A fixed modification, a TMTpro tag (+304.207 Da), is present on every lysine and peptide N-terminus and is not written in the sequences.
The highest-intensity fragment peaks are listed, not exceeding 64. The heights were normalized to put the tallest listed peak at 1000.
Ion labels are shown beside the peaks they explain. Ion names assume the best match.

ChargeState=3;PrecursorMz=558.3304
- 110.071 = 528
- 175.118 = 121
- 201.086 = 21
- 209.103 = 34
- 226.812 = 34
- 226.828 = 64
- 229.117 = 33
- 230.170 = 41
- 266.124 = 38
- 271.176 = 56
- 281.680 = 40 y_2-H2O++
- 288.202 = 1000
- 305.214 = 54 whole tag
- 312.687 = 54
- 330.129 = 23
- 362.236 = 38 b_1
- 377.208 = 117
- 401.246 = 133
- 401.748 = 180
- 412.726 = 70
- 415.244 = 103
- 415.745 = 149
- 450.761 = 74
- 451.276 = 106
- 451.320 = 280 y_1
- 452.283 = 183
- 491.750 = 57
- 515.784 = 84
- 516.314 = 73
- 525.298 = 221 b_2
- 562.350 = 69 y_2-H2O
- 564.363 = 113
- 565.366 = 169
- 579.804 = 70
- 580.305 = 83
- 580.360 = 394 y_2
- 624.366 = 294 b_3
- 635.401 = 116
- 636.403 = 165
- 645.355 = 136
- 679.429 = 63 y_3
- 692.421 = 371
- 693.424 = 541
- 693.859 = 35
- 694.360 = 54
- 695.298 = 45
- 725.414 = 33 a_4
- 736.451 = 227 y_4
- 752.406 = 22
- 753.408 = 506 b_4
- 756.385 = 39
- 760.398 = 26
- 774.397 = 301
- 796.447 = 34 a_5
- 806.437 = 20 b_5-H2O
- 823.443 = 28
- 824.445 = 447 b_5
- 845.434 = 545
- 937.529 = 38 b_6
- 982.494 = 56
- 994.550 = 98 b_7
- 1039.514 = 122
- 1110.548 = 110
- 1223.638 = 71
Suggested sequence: GYVEALGVEK (prob. 0.99)
Mods: only the fixed ones
Molecular formula: C64[13C]14H127N13[15N]4O22
Precursor mass error: +0.1 ppm
Backbone bonds with an ion: 9 of 9
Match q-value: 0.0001
Neutral mass: 1671.969 Da
Probably co-isolated: FLAGHAEELDLR [z=3] - y_1 175.118, y_2 288.202, y_4 516.314, b_2 565.366, b_3 636.403, y_5 645.355, b_4 693.424, y_6 774.397, y_7 845.434, y_8 982.494, y_9 1039.514, y_10 1110.548, y_11 1223.638

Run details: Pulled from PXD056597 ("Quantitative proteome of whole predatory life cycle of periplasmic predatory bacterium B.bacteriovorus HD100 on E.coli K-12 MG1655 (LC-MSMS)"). The sample was obtained from Bdellovibrio bacteriovorus HD100. The sample: strain: HD100 and K-12 MG1655; material: cell pellet; genotype: wild type; medium: Ca/HEPES buffer. Proteolysis: trypsin. Instrument used: Orbitrap Fusion Lumos.